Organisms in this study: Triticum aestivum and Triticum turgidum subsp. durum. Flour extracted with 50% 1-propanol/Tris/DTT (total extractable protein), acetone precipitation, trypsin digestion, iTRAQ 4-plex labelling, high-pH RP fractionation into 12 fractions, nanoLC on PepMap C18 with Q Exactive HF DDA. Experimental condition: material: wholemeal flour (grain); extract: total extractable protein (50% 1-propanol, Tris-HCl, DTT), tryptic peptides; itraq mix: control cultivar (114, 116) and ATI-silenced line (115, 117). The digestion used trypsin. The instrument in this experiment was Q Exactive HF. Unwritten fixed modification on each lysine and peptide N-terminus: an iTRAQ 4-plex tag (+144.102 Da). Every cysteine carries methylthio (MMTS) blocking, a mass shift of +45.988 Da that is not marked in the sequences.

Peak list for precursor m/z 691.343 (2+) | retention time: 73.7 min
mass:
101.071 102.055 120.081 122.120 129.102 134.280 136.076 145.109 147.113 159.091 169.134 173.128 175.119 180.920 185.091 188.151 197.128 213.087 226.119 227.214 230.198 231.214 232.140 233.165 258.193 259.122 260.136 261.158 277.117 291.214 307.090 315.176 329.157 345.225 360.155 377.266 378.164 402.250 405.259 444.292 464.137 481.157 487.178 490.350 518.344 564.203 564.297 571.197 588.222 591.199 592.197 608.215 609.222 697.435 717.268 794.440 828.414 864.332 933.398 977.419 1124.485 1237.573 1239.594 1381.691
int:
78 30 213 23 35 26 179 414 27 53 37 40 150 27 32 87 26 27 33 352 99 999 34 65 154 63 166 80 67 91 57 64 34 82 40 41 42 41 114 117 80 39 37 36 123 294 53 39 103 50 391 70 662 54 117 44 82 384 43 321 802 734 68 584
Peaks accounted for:
1124.485	y8
145.109	tag ion
864.332	y6
977.419	y7
120.081	F immonium
136.076	Y immonium
258.193	b1
175.119	y1
518.344	b3
717.268	y5
405.259	b2
588.222	y4
230.198	a1
307.090	y2-NH3
378.164	int FET
377.266	a2
360.155	int FET-H2O
571.197	y4-NH3
487.178	y3
490.350	a3
102.055	E immonium
Proposed sequence: LFIFETYCR (99%)
Mods: only the fixed ones; Molecular formula: C62[13C]3H96N13[15N]O15S2; Theoretical neutral mass: 1380.6692 Da; Bonds covered: 7 of 8; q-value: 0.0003; Precursor neutral mass: 1380.671 Da; Order not shown by the fragments: Y7-C8